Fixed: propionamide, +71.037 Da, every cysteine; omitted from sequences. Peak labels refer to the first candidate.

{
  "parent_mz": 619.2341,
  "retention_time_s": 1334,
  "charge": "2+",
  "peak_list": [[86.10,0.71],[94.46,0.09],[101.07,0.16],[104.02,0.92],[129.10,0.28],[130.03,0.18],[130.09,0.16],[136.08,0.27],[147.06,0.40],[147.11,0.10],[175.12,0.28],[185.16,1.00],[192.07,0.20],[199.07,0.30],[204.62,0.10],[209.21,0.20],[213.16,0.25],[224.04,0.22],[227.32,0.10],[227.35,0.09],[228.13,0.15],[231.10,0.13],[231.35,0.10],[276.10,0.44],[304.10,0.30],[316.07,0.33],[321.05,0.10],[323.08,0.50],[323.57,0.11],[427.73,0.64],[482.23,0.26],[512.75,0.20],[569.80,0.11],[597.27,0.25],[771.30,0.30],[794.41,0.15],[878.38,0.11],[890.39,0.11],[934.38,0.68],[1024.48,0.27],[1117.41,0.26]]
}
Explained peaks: 175.12 is y1, 482.23 is y4, 597.27 is y5, 771.30 is y6, 934.38 is y7, 304.10 is b2, 147.06 is a1, 276.10 is a2, 136.08 is Y immonium
Rank 1: CEYCDSGYR
Match probability: 99%
PTMs: only the fixed ones; Monoisotopic mass: 1236.4540 Da; Precursor mass error: -0.3 ppm; Precursor neutral mass: 1236.454 Da; Stretches of unproven order: C1-E2, S6-Y8

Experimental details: organism=Mus musculus. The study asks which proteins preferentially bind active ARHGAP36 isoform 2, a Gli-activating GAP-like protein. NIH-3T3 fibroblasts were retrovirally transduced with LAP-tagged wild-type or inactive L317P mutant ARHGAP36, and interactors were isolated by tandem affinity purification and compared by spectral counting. Conditions of this sample: strain: NIH-3T3; material: fibroblast cells; treatment: retroviral transduction of ARHGAP36-LAP; time: 24 hours after transduction; medium: DMEM with 10% calf serum; extract: LAP tandem affinity purification (anti-GFP and S-protein beads), on-bead digest. The digesting enzyme was trypsin.